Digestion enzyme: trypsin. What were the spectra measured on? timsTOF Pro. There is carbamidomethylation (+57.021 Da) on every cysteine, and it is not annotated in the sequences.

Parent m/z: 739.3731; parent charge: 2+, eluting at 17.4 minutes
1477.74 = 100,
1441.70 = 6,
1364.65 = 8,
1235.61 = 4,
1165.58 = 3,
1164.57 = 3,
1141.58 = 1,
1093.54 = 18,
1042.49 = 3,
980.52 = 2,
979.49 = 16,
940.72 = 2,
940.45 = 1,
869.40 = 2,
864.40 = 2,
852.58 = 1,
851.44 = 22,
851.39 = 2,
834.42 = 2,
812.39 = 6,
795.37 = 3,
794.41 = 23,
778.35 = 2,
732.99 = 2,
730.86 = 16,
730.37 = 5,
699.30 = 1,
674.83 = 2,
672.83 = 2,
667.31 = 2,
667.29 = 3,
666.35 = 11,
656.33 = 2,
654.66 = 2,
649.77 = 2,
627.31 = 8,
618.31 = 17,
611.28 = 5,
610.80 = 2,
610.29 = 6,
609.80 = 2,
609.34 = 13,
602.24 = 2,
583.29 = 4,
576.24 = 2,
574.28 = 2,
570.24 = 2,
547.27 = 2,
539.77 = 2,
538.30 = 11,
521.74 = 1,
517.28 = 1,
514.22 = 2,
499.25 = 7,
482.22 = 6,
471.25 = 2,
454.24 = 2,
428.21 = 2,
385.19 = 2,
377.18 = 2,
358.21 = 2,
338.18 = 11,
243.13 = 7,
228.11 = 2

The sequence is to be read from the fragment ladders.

The uncharged mass of the precursor at m/z 739.3731 (2+) is 1476.732 Da.

Take water plus a proton (19.018) as the start and read the y series from the C-terminus:
y2 338.18: +319.16 = possibly R + Y (order not shown)
y4 538.30: +200.12 = possibly L/I + S, or T + V (order not shown)
y5 609.34: +71.04 = A
y6 666.35: +57.01 = G
y7 794.41: +128.06 = Q
y8 851.44: +57.03 = G
y9 979.49: +128.05 = Q
y10 1093.54: +114.05 = N
y11 1164.57: +71.03 = A
y12 1235.61: +71.04 = A
y13 1364.65: +129.04 = E
Intact peptide (MH+) less the final y ion: 113.09 = L/I

The b series goes from the N-terminus, and its starting value is a proton (1.007):
b2 243.13: +242.12 = possibly E + L/I, or K + N (order not shown)
b? 499.25: +256.12 = tentatively Q + Q
b? 627.31: +128.06 = Q
b? 812.39: +185.08 = possibly A + N, or G + Q (order not shown)
b? 869.40: +57.01 = G
b? 940.45: +71.05 = A

Result: LEAANQGQGA[gap 200.12][gap 319.16], incomplete where a mass is shown. Mass does not tell L from I, so L stands for either.

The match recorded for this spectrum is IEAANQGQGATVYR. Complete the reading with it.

200.12 Da is TV, whose residues add up to 200.116.
319.16 Da is YR, whose residues add up to 319.164.
Peptide mass: 1476.732 Da (calculated).

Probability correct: 0.99
Fragment assignments: 243.13 (b2); 338.18 (y2); 482.22 (b5-NH3); 499.25 (b5); 538.30 (y4); 547.27 (y10²⁺); 574.28 (y11-NH3²⁺); 609.34 (y5); 609.80 (y12-NH3²⁺); 610.29 (b6-NH3); 618.31 (y12²⁺); 627.31 (b6); 666.35 (y6); 667.31 (b7-NH3); 730.37 (precursor-H2O²⁺); 730.86 (precursor-NH3²⁺); 794.41 (y7); 795.37 (b8-NH3); 812.39 (b8); 834.42 (y8-NH3); 851.39 (b9-H2O); 851.44 (y8); 869.40 (b9); 940.45 (b10); 979.49 (y9); 1093.54 (y10); 1164.57 (y11); 1165.58 (y11 M+1); 1235.61 (y12); 1364.65 (y13); 1477.74 (precursor)